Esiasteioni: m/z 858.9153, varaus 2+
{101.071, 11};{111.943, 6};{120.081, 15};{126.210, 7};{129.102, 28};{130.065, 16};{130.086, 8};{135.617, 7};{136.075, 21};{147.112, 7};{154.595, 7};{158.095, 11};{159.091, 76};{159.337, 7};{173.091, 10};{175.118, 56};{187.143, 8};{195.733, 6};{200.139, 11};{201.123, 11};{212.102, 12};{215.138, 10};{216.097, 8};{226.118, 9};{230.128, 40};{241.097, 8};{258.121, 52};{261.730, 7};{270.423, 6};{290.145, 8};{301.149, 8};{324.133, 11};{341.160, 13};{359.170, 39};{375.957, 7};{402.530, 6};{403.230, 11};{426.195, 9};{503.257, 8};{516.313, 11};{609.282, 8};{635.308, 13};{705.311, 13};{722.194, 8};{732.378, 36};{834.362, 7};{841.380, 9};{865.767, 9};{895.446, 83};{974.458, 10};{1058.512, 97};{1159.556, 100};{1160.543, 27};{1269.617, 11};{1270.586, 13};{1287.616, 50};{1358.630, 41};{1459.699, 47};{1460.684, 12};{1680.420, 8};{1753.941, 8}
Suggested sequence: WATAQTYYSEILDR (confidence 99%)
Molecular formula: C78H113N19O25; Explained intensity: 66%; Bonds covered: 11 of 13; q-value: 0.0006; Protein: Dynein heavy chain, cytoplasmic (dhcA, P34036); Protein positions: 3480-3493; Species: Dictyostelium discoideum; Observed mass: 1715.816 Da
Explained peaks:
imm. Q	101.071
imm. Y	136.075
imm. W	159.091
internal-AT	173.091
y1+	175.118
a2+	230.128
b2+	258.121
y2+	290.145
internal-TAQ	301.149
b3-H2O+	341.160
b3+	359.170
y3+	403.230
y4+	516.313
y10-H2O++	635.308
y6+	732.378
y7+	895.446
y8+	1058.512
y9+	1159.556
y10-H2O+	1269.617
y10-NH3+	1270.586
y10+	1287.616
y12+	1459.699

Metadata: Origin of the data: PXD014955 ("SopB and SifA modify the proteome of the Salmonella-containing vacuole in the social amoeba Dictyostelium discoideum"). The study's record names Dictyostelium discoideum and Salmonella enterica subsp. enterica serovar Typhimurium str. 14028S. Sample conditions: fraction: gel slice 2. enzyme=trypsin. Instrument: Q Exactive (fragmentation by HCD).